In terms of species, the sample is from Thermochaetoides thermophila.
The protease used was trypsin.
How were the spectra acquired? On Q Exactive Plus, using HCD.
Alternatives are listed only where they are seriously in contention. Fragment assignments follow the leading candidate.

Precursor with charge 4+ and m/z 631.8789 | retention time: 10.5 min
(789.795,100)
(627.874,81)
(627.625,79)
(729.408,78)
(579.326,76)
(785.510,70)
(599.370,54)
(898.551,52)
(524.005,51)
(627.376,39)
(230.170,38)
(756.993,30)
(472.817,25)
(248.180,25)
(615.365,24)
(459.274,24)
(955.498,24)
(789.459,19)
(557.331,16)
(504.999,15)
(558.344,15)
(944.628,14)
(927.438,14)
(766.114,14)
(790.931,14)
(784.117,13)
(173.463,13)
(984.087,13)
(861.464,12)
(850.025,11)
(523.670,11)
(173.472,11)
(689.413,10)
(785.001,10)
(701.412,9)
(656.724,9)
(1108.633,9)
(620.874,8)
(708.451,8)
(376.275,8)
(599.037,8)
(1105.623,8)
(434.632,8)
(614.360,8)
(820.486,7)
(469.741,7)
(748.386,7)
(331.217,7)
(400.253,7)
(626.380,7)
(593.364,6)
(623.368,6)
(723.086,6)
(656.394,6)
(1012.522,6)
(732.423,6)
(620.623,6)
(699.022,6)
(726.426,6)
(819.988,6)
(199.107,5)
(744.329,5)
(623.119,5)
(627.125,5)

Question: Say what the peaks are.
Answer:
- 376.275: y1
- 944.628: y4
- 472.817: y4^2
- 434.632: y5^3
- 756.993: y7^2
- 504.999: y7^3
- 785.510: y8^2
- 524.005: y8^3
- 850.025: y9^2
- 898.551: y10^2
- 599.370: y10^3
- 984.087: y12^2
- 656.394: y12^3
- 689.413: y13^3
- 331.217: b1
- 459.274: b2
- 558.344: b3
- 615.365: b4
- 729.408: b5
- 955.498: b7
- 1012.522: b8
- 701.412: a5
- 627.376: prec-H2O^4
- 627.625: prec-NH3^4
- 626.380: int. GPNK[TMT6plex]
- 230.170: whole tag
- 627.874: prec-NH3^4 13C
- 656.724: y12^3 13C

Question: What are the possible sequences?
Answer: [TMT6plex]-TQVGNPEGPNK[TMT6plex]PNK[TMT6plex]K[TMT6plex]
Probability: 99%

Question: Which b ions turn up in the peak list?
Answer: b1, b2, b3, b4, b5, b7 and b8.